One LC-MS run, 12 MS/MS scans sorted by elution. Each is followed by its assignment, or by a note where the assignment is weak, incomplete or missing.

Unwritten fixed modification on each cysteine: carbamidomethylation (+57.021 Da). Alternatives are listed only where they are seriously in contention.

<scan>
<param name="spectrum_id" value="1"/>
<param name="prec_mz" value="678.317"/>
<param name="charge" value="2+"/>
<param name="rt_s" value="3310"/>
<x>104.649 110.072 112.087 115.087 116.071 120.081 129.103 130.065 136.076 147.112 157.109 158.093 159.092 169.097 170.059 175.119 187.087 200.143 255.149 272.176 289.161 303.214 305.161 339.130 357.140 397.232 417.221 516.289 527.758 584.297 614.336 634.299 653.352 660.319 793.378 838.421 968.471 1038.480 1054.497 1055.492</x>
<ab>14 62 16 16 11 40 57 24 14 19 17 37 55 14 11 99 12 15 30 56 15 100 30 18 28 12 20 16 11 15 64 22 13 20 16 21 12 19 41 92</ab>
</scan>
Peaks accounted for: -
Assignment: none found
Measured neutral mass: 1354.619 Da
A peptide near this m/z would explain some peaks: WLSEGQHVQGGR, charge 2, m/z 677.34; its peaks: y1 175.119, y3 289.161, y4 417.221, y5 516.289, y6 653.352, y10 1054.497

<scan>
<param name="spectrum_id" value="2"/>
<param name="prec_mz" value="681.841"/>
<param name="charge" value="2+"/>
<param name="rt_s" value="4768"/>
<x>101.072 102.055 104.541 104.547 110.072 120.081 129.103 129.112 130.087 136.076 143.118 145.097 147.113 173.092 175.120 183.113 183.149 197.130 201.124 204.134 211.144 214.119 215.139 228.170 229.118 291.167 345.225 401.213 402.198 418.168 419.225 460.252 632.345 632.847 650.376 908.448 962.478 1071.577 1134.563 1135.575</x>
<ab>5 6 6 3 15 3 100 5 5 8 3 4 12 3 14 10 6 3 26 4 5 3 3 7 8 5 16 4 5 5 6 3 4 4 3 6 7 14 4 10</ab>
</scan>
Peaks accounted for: -
Assignment: unassigned
Measured neutral mass: 1361.667 Da

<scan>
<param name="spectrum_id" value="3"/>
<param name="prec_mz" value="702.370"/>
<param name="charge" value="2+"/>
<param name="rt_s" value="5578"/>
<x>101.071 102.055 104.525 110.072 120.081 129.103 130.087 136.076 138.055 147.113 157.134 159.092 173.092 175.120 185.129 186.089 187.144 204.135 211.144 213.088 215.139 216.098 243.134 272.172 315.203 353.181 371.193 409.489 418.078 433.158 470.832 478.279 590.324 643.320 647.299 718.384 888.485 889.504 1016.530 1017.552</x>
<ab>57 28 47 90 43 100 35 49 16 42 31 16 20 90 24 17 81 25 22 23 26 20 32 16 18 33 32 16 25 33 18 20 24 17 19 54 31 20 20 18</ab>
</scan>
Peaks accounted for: -
Assignment: not identified
Measured neutral mass: 1402.725 Da

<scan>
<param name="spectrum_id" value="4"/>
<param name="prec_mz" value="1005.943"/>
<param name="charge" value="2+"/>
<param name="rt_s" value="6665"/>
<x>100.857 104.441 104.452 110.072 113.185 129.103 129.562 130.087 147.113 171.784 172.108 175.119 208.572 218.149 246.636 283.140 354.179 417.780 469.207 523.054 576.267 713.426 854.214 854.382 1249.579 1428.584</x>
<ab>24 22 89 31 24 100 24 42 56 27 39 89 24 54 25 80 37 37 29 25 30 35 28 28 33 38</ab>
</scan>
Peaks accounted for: -
Assignment: none found
Measured neutral mass: 2009.871 Da

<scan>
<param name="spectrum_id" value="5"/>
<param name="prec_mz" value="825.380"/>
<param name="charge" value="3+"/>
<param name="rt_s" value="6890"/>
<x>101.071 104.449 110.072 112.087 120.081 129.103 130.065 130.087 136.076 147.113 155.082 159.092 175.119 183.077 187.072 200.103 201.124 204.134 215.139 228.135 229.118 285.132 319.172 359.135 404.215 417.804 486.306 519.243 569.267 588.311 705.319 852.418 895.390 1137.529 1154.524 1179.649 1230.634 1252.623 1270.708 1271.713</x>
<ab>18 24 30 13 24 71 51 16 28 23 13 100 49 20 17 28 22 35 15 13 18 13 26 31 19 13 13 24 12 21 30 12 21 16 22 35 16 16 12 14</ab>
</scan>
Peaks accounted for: -
Assignment: unassigned
Measured neutral mass: 2473.118 Da

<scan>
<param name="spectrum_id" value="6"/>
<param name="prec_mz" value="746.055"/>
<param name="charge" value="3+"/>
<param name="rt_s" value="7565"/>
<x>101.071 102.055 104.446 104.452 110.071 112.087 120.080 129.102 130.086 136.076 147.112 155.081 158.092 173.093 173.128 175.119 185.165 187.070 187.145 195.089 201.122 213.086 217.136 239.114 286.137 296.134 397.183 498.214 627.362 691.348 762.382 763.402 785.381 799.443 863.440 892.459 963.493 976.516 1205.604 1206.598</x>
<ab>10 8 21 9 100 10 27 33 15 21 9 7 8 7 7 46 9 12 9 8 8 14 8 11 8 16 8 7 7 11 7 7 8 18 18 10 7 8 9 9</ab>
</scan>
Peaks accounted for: {"101.071": "imm. Q", "102.055": "imm. E", "110.071": "imm. H", "112.087": "imm. R-NH3", "120.080": "imm. F", "155.081": "TA-H2O internal", "158.092": "y1-NH3", "173.093": "TA internal", "173.128": "VT-CO internal", "175.119": "y1", "187.070": "AD internal", "195.089": "GH internal", "201.122": "VT internal", "239.114": "HT internal", "296.134": "b3", "397.183": "b4", "763.402": "y7", "892.459": "y8", "963.493": "y9", "1205.604": "y11", "1206.598": "y11 13C"}
Assignment: TGHTAILVTHNQAEAFAIADR (90%)
Theoretical neutral mass: 2235.1396 Da; Bonds covered: 7 of 20; Measured neutral mass: 2235.143 Da; Order not shown by the fragments: T1-H3, A5-H10, N11-Q12, A15-D20

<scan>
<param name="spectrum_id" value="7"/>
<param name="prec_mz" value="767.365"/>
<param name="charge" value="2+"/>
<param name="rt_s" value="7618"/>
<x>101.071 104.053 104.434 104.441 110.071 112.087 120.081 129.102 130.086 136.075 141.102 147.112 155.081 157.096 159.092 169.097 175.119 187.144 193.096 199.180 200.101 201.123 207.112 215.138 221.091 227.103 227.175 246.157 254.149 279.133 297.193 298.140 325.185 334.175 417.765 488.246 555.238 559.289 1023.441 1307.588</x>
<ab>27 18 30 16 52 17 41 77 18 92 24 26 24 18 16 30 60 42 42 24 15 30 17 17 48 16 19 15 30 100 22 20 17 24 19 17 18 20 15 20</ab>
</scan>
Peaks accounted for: -
Assignment: unidentified
Measured neutral mass: 1532.715 Da

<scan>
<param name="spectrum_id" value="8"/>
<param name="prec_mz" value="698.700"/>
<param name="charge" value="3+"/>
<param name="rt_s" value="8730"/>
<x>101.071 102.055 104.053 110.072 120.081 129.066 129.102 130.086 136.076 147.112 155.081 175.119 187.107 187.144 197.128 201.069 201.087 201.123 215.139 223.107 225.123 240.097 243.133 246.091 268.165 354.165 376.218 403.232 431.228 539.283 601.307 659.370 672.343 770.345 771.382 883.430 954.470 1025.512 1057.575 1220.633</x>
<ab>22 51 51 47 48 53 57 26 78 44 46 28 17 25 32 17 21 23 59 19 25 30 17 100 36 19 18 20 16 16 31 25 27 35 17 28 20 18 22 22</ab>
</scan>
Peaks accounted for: {"104.053": "imm. M", "110.072": "imm. H", "129.102": "y1-H2O", "130.086": "y1-NH3", "136.076": "imm. Y", "147.112": "y1", "246.091": "b2", "268.165": "PGI internal", "431.228": "PGIY internal", "601.307": "y5", "1057.575": "y10", "1220.633": "y11"}
Assignment: MNVPGIYVYGGTIKPGHYK (90%)
Theoretical neutral mass: 2093.0768 Da; Bonds covered: 5 of 18; Measured neutral mass: 2093.078 Da; Order not shown by the fragments: M1-N2, V3-V8, G10-K14, P15-Y18
Likely interfering peptide: ELEAALCAYTGAK, charge 2, m/z 698.84; its peaks: b2 243.133, y4 376.218, y5 539.283, y7 770.345, y8 883.430, y9 954.470

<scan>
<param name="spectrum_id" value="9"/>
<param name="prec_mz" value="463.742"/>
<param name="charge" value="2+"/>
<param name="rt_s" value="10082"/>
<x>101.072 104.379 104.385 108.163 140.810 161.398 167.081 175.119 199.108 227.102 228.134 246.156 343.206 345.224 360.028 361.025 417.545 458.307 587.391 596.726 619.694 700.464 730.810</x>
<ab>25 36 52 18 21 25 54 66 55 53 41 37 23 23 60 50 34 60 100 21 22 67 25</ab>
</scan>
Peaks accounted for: {"101.072": "imm. Q", "175.119": "y1", "246.156": "y2", "345.224": "y3", "458.307": "y4"}
Assignment: [Gln->pyro-Glu]-QMPELVAR (90%)
Theoretical neutral mass: 925.4691 Da; Bonds covered: 4 of 7; Measured neutral mass: 925.469 Da; Order not shown by the fragments: Q1-E4

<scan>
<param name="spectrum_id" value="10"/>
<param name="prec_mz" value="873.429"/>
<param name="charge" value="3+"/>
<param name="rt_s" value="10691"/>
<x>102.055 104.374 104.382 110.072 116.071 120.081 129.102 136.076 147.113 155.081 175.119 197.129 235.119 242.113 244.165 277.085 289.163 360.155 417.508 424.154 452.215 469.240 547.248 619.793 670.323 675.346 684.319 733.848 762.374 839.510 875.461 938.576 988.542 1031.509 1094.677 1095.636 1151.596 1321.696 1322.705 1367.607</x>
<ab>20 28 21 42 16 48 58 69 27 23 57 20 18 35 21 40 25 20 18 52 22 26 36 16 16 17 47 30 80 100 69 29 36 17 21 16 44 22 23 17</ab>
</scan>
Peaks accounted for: -
Assignment: unknown
Measured neutral mass: 2617.265 Da

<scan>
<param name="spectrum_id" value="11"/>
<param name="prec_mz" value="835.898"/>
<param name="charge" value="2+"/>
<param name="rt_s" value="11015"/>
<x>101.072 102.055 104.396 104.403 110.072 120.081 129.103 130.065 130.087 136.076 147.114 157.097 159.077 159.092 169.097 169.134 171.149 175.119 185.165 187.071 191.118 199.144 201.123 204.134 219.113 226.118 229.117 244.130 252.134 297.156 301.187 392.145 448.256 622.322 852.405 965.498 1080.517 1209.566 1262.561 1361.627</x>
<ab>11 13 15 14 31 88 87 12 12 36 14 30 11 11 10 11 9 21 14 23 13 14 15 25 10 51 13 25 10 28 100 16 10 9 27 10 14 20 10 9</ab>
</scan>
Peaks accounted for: -
Assignment: no reliable match
Measured neutral mass: 1669.781 Da

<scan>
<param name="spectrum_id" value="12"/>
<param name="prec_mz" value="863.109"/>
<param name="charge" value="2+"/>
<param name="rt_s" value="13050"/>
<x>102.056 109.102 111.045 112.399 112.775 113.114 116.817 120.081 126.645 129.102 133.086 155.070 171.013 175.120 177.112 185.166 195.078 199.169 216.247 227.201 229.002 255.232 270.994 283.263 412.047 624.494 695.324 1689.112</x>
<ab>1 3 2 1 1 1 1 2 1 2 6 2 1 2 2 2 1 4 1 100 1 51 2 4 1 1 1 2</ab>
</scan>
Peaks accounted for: -
Assignment: unassigned
Measured neutral mass: 1724.203 Da

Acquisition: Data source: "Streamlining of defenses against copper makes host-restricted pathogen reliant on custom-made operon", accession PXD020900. Taxonomy: Bordetella bronchiseptica. Conditions of this sample: material: cells; medium: Stainer-Scholte medium. For digestion, trypsin was used. Analysis was carried out on Q Exactive.